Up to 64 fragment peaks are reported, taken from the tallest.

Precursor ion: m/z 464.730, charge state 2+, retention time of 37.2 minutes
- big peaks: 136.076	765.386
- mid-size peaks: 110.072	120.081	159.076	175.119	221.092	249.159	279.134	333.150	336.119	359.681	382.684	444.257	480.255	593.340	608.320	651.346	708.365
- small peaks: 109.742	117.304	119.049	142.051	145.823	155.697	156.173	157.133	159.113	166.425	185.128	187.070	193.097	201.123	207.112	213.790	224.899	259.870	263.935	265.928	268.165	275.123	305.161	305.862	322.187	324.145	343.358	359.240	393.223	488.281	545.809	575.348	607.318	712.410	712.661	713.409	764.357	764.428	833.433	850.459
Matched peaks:
- imm F, 120.081
- imm Y, 136.076
- internal-SA, 159.076
- y1, 175.119
- a2, 193.097
- internal-IS, 201.123
- b2, 221.092
- y2-NH3, 305.161
- y2, 322.187
- b3, 336.119
- y3, 393.223
- y4, 480.255
- y5, 593.340
- y6, 708.365
- y7, 765.386
Rank 1: YGDISAFR
Reliability: confident
Modifications: none; Cleavages seen: 7 of 7; Organism: Homo sapiens; Residues whose order the peaks leave open: none

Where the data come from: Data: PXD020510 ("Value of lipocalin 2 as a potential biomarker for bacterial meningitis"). Sample species: Homo sapiens. The sample: material: cerebrospinal fluid. Proteins were proteolysed with trypsin. The peptides were measured on Q Exactive HF.